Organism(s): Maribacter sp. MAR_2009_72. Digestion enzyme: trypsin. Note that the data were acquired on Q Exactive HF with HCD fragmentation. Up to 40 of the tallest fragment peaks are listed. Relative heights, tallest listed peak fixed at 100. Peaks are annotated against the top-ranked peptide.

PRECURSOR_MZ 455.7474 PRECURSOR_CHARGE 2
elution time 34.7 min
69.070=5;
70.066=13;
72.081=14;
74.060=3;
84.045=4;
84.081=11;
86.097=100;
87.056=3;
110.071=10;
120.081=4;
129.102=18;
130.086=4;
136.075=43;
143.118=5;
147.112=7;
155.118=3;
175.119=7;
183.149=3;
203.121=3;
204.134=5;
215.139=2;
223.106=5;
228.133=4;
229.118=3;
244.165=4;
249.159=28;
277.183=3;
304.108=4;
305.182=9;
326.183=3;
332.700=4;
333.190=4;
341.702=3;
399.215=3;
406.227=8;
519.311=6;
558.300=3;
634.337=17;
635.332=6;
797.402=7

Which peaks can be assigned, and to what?
86.10 [imm. L/I]; 136.08 [imm. Y]; 249.16 [a2]; 129.10 [y1-H2O]; 634.34 [y6]; 84.08 [imm. K-NH3]; 305.18 [y3]; 406.23 [y4]; 797.40 [y7]; 147.11 [y1]; 519.31 [y5]; 204.13 [y2]; 130.09 [y1-NH3]; 229.12 [int DL]; 74.06 [imm. T]; 215.14 [int LT]

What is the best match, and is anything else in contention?
IYDLTTGK, probability 0.99

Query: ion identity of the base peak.
The ion observed at m/z 86.097 is imm. L/I. It represents the immonium ion of leucine or isoleucine.